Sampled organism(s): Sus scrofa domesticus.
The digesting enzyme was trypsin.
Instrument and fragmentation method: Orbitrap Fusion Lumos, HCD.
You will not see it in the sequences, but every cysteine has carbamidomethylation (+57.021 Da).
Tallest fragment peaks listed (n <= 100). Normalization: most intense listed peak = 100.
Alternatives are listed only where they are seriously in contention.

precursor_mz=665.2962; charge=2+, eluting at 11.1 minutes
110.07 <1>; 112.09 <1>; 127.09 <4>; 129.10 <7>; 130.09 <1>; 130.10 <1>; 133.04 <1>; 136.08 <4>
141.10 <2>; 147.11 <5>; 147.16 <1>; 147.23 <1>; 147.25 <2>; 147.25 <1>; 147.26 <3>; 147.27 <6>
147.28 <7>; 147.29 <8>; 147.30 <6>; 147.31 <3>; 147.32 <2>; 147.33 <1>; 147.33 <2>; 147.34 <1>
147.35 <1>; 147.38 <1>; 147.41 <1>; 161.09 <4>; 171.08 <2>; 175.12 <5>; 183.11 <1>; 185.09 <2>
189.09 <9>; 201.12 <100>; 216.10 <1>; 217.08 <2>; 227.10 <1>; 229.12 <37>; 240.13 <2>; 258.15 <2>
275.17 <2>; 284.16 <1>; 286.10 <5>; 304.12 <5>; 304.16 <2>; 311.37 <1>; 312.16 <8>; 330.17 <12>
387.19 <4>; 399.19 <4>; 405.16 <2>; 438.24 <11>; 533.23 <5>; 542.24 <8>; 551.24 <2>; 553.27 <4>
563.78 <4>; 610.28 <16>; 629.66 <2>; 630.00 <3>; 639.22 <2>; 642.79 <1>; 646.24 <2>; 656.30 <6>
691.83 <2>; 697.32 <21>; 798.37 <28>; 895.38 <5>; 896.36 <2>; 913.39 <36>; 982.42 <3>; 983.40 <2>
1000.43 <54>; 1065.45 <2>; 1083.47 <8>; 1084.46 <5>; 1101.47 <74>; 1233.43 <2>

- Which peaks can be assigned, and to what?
  147.11 y1, 275.17 y2, 438.24 y3, 553.27 y4, 610.28 y5, 697.32 y6, 798.37 y7, 913.39 y8, 1000.43 y9, 1101.47 y10, 551.24 y10 2+, 229.12 b2, 330.17 b3, 129.10 y1-H2O, 130.09 y1-NH3, 258.15 y2-NH3, 895.38 y8-H2O, 896.36 y8-NH3, 982.42 y9-H2O, 983.40 y9-NH3, 1083.47 y10-H2O, 1084.46 y10-NH3, 542.24 y10-H2O 2+, 312.16 b3-H2O, 399.19 b4-H2O, 201.12 a2, 161.09 TS-CO internal, 171.08 TS-H2O internal, 189.09 TS internal, 217.08 DT internal, 286.10 TSD-H2O internal, 304.12 TSD internal, 405.16 TSDT internal, 136.08 imm Y

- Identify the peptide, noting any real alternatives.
  #1 DITSDTSGDYQK, 0.99

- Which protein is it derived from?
  Annexin A1 (ANXA1, P19619), residues 167 to 178; the same sequence is also encoded elsewhere (other genes: 6).

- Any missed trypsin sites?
  No.